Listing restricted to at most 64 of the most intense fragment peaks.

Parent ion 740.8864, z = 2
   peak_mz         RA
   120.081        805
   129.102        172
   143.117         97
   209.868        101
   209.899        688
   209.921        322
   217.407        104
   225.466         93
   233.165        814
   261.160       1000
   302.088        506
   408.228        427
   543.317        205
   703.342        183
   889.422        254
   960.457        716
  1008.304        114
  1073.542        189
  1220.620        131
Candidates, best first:
1) IFFIAWC[Carbamidomethyl]PDIAK [almost certain]
Mods: carbamidomethylation on C7 | Chemical formula: C73H105N15O16S | Monoisotopic mass: 1479.7584 Da | Mass error: -0.1 ppm | Backbone bonds with an ion: 6 of 11 | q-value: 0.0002 | Stretches of unproven order: I1-F2, P8-K12
Explained peaks:
| m/z | ion |
|---|---|
| 543.317 | y5 |
| 703.342 | y6 |
| 889.422 | y7 |
| 960.457 | y8 |
| 1073.542 | y9 |
| 1220.620 | y10 |
| 261.160 | b2 |
| 408.228 | b3 |
| 129.102 | y1-H2O |
| 233.165 | a2 |
| 120.081 | immonium F |

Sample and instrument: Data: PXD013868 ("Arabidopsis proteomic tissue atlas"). The sample was prepared from Arabidopsis thaliana. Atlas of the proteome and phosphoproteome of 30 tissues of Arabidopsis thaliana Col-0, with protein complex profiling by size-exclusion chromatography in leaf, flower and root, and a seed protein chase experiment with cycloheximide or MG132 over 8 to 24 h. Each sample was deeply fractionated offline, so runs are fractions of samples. Recorded for this sample: strain: Columbia-0; genotype: wild type. The proteins underwent trypsin digestion. Recorded with HCD fragmentation (instrument: Q Exactive HF).